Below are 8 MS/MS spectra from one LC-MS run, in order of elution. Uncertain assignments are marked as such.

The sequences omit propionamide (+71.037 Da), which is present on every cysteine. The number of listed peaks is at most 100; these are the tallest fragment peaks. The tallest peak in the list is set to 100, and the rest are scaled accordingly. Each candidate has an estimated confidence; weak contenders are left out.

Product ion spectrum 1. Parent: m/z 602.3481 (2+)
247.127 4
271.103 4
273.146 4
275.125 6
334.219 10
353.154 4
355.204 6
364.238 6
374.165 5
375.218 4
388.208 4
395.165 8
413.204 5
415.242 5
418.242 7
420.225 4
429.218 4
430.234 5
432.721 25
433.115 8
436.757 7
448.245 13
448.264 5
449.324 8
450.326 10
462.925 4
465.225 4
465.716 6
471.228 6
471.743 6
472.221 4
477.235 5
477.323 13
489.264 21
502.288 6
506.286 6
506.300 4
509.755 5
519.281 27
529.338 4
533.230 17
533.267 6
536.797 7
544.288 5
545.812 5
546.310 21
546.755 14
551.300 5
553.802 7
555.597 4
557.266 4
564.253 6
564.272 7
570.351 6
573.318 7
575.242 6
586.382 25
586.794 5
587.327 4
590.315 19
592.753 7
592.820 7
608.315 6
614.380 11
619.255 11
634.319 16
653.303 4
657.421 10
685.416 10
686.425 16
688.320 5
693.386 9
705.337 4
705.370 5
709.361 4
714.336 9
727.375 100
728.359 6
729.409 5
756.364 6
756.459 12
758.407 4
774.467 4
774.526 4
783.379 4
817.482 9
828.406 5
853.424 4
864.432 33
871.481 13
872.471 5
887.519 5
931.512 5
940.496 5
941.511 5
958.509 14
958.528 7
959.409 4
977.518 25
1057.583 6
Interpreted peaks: 275.125 -> internal-HH; 364.238 -> internal-LLH; 388.208 -> internal-LHH; 430.234 -> y4-H2O; 432.721 -> y8++; 448.245 -> y4; 449.324 -> a4; 477.323 -> b4; 489.264 -> y9++; 519.281 -> y5; 536.797 -> y10-H2O++; 545.812 -> y10++; 586.382 -> a5; 590.315 -> y6; 614.380 -> b5; 657.421 -> a6; 685.416 -> b6; 709.361 -> y7-H2O; 727.375 -> y7; 756.459 -> b7; 864.432 -> y8; 871.481 -> b8; 940.496 -> b9-H2O; 958.509 -> b9; 977.518 -> y9; 1057.583 -> b10
Possible identities:
1) ILLHHAAN[Deamidated]SVK [99%]
Intensity explained: 48%
Bonds covered: 10 of 10
Order taken from the database: none

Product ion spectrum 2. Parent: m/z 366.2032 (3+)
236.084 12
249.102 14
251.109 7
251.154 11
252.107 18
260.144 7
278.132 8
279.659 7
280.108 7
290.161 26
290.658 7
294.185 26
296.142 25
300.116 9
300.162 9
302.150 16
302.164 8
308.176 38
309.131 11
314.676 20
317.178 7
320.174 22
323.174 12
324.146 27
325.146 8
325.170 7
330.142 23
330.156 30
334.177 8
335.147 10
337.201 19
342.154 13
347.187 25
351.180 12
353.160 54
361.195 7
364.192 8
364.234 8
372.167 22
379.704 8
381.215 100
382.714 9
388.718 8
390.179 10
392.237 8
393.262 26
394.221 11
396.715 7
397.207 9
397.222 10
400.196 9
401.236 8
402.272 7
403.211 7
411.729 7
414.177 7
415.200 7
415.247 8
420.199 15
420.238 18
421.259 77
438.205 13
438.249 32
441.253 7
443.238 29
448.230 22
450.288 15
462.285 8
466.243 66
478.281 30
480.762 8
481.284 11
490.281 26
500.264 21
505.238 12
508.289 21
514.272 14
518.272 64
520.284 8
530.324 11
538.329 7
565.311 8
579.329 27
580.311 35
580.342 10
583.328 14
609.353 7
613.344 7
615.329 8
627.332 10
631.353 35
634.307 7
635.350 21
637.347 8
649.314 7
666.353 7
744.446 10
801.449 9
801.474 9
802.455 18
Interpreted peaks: 290.161 -> b6++; 294.185 -> y2; 296.142 -> b3; 308.176 -> internal-HGL; 335.147 -> b4-H2O; 353.160 -> b4; 364.192 -> y3-NH3; 364.234 -> internal-LIH; 372.167 -> internal-HSF; 381.215 -> y3; 392.237 -> y7-H2O++; 401.236 -> y7++; 421.259 -> internal-HGLI; 438.249 -> a5; 448.230 -> b5-H2O; 466.243 -> b5; 500.264 -> y4-H2O; 518.272 -> y4; 579.329 -> b6; 613.344 -> y5-H2O; 631.353 -> y5; 744.446 -> y6; 801.474 -> y7
Possible identities:
1) TGHGLIHSFK [99%]
Intensity explained: 42%
Bonds covered: 6 of 9
Order taken from the database: T1-H3, F9-K10

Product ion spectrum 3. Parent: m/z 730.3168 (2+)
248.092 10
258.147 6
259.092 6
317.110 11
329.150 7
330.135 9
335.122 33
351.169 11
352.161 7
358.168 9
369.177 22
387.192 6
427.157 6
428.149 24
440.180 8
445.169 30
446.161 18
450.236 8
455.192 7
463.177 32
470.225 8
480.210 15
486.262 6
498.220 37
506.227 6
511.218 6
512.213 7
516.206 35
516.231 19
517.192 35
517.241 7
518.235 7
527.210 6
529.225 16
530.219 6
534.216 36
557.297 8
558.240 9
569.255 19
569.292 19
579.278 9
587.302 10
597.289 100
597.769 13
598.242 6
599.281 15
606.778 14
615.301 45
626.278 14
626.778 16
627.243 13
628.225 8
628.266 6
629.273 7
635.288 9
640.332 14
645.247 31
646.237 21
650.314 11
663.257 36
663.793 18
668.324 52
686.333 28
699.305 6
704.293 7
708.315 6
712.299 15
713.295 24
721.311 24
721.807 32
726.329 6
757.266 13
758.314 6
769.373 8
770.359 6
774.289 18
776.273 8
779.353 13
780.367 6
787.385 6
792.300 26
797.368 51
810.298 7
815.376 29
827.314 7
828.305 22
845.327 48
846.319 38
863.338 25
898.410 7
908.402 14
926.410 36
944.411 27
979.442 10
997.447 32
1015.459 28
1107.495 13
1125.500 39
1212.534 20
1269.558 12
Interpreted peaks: none
Possible identities: no confident match

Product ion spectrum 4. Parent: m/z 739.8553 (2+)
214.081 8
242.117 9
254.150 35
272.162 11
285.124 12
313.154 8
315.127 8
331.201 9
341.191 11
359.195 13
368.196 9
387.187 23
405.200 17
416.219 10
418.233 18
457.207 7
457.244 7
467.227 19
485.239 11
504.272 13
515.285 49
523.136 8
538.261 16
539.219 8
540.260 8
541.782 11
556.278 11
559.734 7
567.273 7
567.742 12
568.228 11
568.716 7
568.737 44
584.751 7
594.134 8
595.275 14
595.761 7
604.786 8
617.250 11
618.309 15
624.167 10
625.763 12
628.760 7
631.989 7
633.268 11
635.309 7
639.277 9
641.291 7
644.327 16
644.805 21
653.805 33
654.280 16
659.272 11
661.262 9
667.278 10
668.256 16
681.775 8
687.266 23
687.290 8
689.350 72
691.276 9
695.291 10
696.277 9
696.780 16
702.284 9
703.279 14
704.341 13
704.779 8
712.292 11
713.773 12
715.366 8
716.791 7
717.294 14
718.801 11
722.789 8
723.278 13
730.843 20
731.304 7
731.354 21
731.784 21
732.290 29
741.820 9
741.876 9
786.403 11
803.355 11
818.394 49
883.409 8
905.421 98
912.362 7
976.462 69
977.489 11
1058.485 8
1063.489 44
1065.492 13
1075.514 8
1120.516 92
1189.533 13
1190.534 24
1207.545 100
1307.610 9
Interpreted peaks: 254.150 -> b3-H2O; 272.162 -> b3; 331.201 -> a4; 359.195 -> b4; 387.187 -> y3-H2O; 405.200 -> y3; 416.219 -> b5; 485.239 -> b6-H2O; 504.272 -> y4; 556.278 -> b7-H2O; 595.275 -> y12-H2O++; 595.761 -> y12-NH3++; 618.309 -> y5; 644.805 -> y13-H2O++; 653.805 -> y13++; 689.350 -> y6; 704.341 -> y14++; 730.843 -> p-H2O++; 818.394 -> y7; 905.421 -> y8; 976.462 -> y9; 1063.489 -> y10; 1120.516 -> y11; 1189.533 -> y12-H2O; 1190.534 -> y12-NH3; 1207.545 -> y12
Possible identities:
1) ATVSGSASEANVEEK [99%]
Intensity explained: 49%
Bonds covered: 12 of 14
Order taken from the database: E13-K15

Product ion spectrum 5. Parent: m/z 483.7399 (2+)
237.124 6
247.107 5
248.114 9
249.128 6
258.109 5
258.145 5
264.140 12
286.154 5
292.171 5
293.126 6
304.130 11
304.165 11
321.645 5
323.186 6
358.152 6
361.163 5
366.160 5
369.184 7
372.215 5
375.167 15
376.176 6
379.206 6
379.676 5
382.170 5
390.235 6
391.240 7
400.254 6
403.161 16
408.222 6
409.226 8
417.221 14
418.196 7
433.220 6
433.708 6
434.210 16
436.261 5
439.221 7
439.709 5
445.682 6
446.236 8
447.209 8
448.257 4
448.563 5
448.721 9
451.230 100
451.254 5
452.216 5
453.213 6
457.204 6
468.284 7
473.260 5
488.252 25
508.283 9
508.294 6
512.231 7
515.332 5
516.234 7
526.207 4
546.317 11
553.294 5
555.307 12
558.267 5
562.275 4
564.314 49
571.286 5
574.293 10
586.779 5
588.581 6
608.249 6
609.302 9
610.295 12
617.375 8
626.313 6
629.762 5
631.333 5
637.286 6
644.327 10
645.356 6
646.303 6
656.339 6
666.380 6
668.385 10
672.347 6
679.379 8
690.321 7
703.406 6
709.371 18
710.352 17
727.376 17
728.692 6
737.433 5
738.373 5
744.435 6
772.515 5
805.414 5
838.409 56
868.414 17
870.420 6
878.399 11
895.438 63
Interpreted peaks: 286.154 -> y2-H2O; 304.165 -> y2; 375.167 -> a4; 403.161 -> b4; 433.220 -> y3-H2O; 439.709 -> y7-NH3++; 451.230 -> y3; 564.314 -> y4; 709.371 -> y5-H2O; 710.352 -> y5-NH3; 727.376 -> y5; 838.409 -> y6; 878.399 -> y7-NH3; 895.438 -> y7
Possible identities:
1) AGE[Dehydrated]YIFER [90%]
Intensity explained: 39%
Bonds covered: 6 of 7
Order taken from the database: E7-R8

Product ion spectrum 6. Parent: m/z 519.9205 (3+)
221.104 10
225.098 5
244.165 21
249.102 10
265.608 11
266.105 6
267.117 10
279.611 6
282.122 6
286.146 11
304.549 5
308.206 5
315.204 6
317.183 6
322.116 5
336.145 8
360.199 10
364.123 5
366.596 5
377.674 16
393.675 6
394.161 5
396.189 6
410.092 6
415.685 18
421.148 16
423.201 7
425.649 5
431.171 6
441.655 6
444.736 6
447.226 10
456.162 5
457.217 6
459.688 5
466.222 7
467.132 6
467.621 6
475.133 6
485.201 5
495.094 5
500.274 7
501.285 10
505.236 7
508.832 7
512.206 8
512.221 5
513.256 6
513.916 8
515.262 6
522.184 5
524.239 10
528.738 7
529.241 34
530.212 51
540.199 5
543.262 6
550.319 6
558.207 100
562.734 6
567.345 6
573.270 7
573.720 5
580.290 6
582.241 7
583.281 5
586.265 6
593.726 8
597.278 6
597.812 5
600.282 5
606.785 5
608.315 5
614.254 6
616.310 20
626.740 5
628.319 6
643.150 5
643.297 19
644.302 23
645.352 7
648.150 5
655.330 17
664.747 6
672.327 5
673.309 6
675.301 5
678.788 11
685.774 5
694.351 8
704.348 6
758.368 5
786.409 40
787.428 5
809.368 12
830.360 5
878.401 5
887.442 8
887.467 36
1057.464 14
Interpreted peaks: 244.165 -> y2; 249.102 -> b2-H2O; 279.611 -> b5++; 315.204 -> y3; 336.145 -> b6++; 364.123 -> b3; 377.674 -> b7-H2O++; 421.148 -> b4; 501.285 -> y4; 513.916 -> p-H2O+++; 529.241 -> b10++; 530.212 -> a5; 540.199 -> b5-H2O; 558.207 -> b5; 597.812 -> y11++; 616.310 -> y5; 786.409 -> y7; 887.467 -> y8; 1057.464 -> b10
Possible identities:
1) EHN[Ammonia-loss]GHITGIDWAPK [75%]
2) another sequence or form [25%]

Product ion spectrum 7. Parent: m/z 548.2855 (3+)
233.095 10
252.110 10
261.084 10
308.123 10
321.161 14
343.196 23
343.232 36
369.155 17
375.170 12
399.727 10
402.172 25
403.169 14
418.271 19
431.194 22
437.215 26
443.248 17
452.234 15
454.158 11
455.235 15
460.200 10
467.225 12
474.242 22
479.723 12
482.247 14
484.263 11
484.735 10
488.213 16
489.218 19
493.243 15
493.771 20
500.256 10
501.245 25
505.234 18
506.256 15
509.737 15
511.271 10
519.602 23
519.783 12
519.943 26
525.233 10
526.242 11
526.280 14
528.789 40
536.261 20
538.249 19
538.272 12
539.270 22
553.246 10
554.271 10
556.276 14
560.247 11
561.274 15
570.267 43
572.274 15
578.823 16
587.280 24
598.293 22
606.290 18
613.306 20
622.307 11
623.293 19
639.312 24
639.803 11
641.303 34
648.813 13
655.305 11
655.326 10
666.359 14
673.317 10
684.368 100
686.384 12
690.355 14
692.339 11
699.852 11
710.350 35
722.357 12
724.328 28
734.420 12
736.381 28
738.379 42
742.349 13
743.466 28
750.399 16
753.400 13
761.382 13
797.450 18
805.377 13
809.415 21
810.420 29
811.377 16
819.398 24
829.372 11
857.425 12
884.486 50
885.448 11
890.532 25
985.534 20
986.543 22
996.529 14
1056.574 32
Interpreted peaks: 308.123 -> b3-NH3; 418.271 -> y4; 431.194 -> internal-D[Dehydrated]YVA; 437.215 -> internal-HEAV; 467.225 -> internal-SIHE; 484.263 -> y9-H2O++; 488.213 -> b4; 519.783 -> y10-H2O++; 528.789 -> y10++; 587.280 -> b5; 613.306 -> b11++; 639.803 -> b12-H2O++; 641.303 -> b6-NH3; 648.813 -> b12++; 666.359 -> y6-H2O; 684.368 -> y6; 699.852 -> y13-NH3++; 742.349 -> b7-NH3; 797.450 -> y7; 829.372 -> b8-NH3; 884.486 -> y8; 985.534 -> y9; 986.543 -> y9 isotope; 1056.574 -> y10
Possible identities:
1) NLD[Dehydrated]YVATSIHEAVTK [85%]
2) another sequence or form [15%]
Intensity explained: 30%
Bonds covered: 8 of 14
Order taken from the database: N1-Y4, H10-E11, V13-K15

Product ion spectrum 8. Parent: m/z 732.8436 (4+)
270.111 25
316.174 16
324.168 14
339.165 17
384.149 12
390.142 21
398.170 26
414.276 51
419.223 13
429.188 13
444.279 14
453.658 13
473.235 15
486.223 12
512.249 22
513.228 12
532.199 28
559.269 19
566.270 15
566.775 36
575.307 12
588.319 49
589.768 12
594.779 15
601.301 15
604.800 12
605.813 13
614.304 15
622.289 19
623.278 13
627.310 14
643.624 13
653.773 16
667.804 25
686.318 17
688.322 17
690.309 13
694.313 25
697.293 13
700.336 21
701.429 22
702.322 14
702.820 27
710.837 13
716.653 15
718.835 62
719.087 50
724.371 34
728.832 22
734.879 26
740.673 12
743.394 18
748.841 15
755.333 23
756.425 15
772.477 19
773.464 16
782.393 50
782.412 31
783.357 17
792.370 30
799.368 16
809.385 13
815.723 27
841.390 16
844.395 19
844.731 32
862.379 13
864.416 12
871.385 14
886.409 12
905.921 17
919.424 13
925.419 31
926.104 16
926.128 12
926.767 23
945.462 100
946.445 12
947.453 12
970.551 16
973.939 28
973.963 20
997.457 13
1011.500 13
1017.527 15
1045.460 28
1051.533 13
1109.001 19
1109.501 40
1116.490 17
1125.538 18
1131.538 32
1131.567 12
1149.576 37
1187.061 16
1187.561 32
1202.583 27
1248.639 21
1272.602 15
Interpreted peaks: 270.111 -> b3; 390.142 -> internal-SQC; 398.170 -> b5; 414.276 -> y4; 473.235 -> y8++; 532.199 -> internal-YGHC; 566.270 -> y9++; 588.319 -> y5; 594.779 -> b14-H2O++; 667.804 -> b15++; 694.313 -> b9-H2O; 702.322 -> y12-NH3++; 710.837 -> y12++; 782.393 -> y7; 783.357 -> b10; 844.395 -> y23+++; 844.731 -> y23+++ isotope; 871.385 -> b25+++; 925.419 -> y26+++; 945.462 -> y8; 973.939 -> y16++; 1109.001 -> y19++; 1109.501 -> y19++ isotope; 1131.538 -> y9; 1187.061 -> y21++; 1187.561 -> y21++ isotope; 1202.583 -> y10
Possible identities:
1) GPN[Deamidated]GASAGVAAQHSQCFAAWYGHCPGLK [98%]
Intensity explained: 37%
Bonds covered: 16 of 27
Order taken from the database: G1-P2, G4-A5, S6-A7, G8-V9, A11-Q12, H13-Q15, F17-A18, G22-H23, G26-K28

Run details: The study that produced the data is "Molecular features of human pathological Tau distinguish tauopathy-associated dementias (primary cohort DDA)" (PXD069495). Sample species: Homo sapiens. The sample was digested using trypsin. Acquisition instrument: timsTOF Pro.